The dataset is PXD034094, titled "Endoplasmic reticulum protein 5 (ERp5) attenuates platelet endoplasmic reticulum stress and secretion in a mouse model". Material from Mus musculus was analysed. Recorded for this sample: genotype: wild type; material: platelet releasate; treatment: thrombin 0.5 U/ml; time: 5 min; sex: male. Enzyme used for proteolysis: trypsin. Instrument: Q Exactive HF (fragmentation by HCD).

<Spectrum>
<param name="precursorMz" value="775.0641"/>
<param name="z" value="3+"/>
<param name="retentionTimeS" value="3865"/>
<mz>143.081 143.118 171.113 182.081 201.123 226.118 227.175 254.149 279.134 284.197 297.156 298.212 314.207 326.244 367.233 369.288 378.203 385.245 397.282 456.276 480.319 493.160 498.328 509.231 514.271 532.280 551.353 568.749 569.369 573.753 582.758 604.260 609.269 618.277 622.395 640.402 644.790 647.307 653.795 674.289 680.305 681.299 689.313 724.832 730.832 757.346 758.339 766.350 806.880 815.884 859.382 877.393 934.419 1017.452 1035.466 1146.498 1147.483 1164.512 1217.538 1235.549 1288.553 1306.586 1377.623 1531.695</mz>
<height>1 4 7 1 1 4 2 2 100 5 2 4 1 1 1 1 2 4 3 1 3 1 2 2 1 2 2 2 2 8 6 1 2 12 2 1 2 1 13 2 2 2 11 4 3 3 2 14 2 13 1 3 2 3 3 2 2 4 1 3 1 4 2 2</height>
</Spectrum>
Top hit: AVLTM(ox)DETGTEAAAATVLLAVPY (confidence 99%)
Chemical formula: C102H167N23O36S; Bonds covered: 15 of 22; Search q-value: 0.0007; Source protein: Serine (or cysteine) peptidase inhibitor, clade A, member 1C (Serpina1c, A0A0R4J0X5); Neutral mass: 2322.170 Da; Peptide ends: one end was not made by the enzyme; Order not fixed by the main ion series: A1-V2, E7-T8, A15-A20
Peak annotations:
- internal AA, 143.081
- a2, 143.118
- b2, 171.113
- y1, 182.081
- internal TV, 201.123
- internal LL, 227.175
- y2, 279.134
- b3, 284.197
- internal LLA, 298.212
- internal VLT, 314.207
- internal VLL, 326.244
- b4-H2O, 367.233
- y3, 378.203
- b4, 385.245
- internal VLLA, 397.282
- internal TM(ox)DE, 493.160
- b5-H2O, 514.271
- b5, 532.280
- b6, 647.307
- b7-H2O, 758.339
- b8-H2O, 859.382
- b8, 877.393
- b9, 934.419
- b10-H2O, 1017.452
- b10, 1035.466
- b11-H2O, 1146.498
- b11, 1164.512
- b12-H2O, 1217.538
- b12, 1235.549
- b13, 1306.586
- b14, 1377.623
- b16-H2O, 1531.695